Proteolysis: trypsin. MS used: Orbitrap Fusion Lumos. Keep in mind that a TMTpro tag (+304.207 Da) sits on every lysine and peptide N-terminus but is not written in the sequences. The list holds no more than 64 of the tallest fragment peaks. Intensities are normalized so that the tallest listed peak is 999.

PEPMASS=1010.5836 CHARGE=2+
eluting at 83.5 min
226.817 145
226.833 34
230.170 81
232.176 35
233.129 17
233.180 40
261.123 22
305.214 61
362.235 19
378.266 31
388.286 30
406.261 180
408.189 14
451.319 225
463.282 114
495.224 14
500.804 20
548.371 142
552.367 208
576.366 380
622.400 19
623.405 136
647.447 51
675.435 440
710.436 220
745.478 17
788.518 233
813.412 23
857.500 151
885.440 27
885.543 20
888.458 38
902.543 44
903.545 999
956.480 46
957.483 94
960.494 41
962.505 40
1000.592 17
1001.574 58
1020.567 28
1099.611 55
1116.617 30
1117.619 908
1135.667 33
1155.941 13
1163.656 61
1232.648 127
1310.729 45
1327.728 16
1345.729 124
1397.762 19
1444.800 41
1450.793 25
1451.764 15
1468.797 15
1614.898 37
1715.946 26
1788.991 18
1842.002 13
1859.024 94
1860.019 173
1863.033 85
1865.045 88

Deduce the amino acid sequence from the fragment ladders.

Given a precursor m/z of 1010.5836 and a charge of 2+, the neutral mass equals 2019.153 Da.

Start at 19.018 (water plus a proton) and follow the y series from the C-terminus:
y1 451.319: +432.301 = K(+304.21)
y2 552.367: +101.048 = T
y3 623.405: +71.038 = A
y4 710.436: +87.031 = S
y5 857.500: +147.064 = F
y6 1020.567: +163.067 = Y
y7 1117.619: +97.052 = P
y8 1232.648: +115.029 = D
y9 1345.729: +113.081 = L/I
y10 1444.800: +99.071 = V
y12 1614.898: +170.098 = a gap that could be A + V, or G + L/I
Difference between MH+ and the last y ion: 405.26 = T with the terminal +304.21

From the N-terminus, the b series, with one proton (1.007) as its origin:
b1 406.261: +405.254 = T with the terminal +304.21
b2 463.282: +57.021 = G
b3 576.366: +113.084 = L/I
b4 675.435: +99.069 = V
b5 788.518: +113.083 = L/I
b6 903.545: +115.027 = D
b7 1000.592: +97.047 = P
b8 1163.656: +163.064 = Y
b9 1310.729: +147.073 = F
b10 1397.762: +87.033 = S
b11 1468.797: +71.035 = A
MH+ - H2O - last b ion: 533.35 = a gap that could be K(+304.21) + T

The spectrum matches TGLVLDPYFSATK, whose calculated mass is 2019.154 Da. These steps cannot tell L from I.

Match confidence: 99%
Peak identities: b6 903.545, y7 1117.619, b4 675.435, b3 576.366, b5 788.518, y1 451.319, y4 710.436, y2 552.367, b1 406.261, y5 857.500, a3 548.371, y3 623.405, y8 1232.648, y9 1345.729, b2 463.282, b8 1163.656, cleaved tag 305.214, parent-H2O++ 1001.574, y7-H2O 1099.611, b9 1310.729, y10 1444.800, y12 1614.898, a8 1135.667, a1 378.266, y6 1020.567, b11-H2O 1450.793, internal-PY 261.123, b6-H2O 885.543, b10 1397.762, b7 1000.592, internal-PY-CO 233.129, y9-H2O 1327.728, b11 1468.797, internal-PYFS 495.224, internal-PYF 408.189